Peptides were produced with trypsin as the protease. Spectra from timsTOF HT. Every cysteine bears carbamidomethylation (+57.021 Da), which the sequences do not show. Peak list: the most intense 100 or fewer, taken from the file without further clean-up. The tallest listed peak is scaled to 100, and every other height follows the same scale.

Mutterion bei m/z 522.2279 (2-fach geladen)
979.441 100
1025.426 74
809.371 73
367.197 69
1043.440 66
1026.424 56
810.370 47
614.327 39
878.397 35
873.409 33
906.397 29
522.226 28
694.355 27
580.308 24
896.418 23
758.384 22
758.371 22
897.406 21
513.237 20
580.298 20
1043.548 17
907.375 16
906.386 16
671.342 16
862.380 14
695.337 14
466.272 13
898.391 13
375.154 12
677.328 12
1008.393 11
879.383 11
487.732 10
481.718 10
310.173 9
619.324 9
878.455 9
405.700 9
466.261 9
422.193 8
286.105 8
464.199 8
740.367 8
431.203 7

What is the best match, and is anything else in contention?
1) M[+15.9949]SDNNVGYK (0.99)

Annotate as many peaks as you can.
- 809.371: y7
- 367.197: y3
- 1043.440: p
- 810.370: y7 iso1
- 878.397: y8-H2O
- 522.226: p^2
- 694.355: y6
- 580.308: y5
- 896.418: y8
- 677.328: y6-NH3
- 879.383: y8-NH3
- 310.173: y2
- 466.261: y4
- 286.105: b3-CH4SO